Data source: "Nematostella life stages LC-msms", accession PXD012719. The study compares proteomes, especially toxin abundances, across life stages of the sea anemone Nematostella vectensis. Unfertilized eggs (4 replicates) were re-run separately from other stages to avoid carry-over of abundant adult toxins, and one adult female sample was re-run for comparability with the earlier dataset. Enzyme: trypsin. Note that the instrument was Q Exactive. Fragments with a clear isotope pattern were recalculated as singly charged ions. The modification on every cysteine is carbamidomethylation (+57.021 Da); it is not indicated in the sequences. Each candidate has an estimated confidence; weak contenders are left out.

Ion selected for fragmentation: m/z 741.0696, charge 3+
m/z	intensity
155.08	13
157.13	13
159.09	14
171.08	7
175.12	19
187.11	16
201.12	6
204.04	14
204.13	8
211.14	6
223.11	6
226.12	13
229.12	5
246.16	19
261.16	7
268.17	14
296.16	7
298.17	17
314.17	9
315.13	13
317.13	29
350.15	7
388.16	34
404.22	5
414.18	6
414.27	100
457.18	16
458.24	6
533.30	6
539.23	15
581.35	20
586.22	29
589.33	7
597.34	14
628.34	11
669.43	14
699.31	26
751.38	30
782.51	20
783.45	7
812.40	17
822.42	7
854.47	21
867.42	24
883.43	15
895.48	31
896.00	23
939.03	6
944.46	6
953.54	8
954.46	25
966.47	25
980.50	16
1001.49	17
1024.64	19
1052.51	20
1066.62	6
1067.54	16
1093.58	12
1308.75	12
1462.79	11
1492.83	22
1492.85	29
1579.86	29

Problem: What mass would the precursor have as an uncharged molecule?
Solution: 2220.187 Da, calculated as (m/z − 1.00728) × 3.

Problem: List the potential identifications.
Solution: VSGTSPLSPSELLVALHSIEGK - 0.90

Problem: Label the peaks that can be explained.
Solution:
b2: 187.11
y2: 204.13
b3-H2O: 226.12
y5: 533.30
y11-H2O^2: 581.35
y7: 783.45
y8: 854.47
y18^2: 939.03
y9: 953.54
y10: 1066.62
y12: 1308.75
y14: 1492.83
y15: 1579.86

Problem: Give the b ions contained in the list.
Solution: b2.

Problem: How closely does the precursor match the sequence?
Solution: Since the calculated m/z is 741.0740, the error works out to -5.9 ppm.